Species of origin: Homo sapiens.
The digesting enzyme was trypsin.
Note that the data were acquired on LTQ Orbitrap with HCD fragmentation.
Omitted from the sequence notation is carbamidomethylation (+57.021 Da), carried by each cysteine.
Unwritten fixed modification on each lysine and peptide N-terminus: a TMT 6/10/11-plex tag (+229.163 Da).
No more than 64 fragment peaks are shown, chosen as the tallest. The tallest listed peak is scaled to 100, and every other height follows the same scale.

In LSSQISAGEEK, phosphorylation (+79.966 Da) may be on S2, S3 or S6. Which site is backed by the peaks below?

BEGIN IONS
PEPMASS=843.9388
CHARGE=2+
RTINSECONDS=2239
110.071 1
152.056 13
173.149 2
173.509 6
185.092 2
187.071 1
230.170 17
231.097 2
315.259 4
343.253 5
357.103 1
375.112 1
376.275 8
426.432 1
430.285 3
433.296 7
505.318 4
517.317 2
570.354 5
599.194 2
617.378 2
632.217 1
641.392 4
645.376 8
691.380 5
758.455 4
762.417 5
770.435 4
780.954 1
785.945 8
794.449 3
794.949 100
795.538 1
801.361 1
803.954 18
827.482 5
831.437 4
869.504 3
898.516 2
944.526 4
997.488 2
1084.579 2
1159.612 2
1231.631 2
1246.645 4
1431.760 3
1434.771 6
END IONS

The site is S6: LSSQIS[Phospho]AGEEK. On the basis of b3 at 517.317, b4 at 645.376 and b5 at 758.455, the site that fits is S6, not S3. b2 at 430.285, b4 at 645.376 and b5 at 758.455: consistent with S6, not with S2.

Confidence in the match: high, 99%
Peak labels: 376.275 (y1) | 505.318 (y2) | 691.380 (y4) | 762.417 (y5) | 343.253 (b1) | 430.285 (b2) | 517.317 (b3) | 645.376 (b4) | 758.455 (b5) | 831.437 (y6-H3PO4) | 944.526 (y7-H3PO4) | 1159.612 (y9-H3PO4) | 1246.645 (y10-H3PO4) | 827.482 (b6-H3PO4) | 898.516 (b7-H3PO4) | 1084.579 (b9-H3PO4) | 315.259 (a1) | 617.378 (a4) | 794.949 (p-H3PO4++) | 187.071 (internal GE) | 230.170 (whole tag)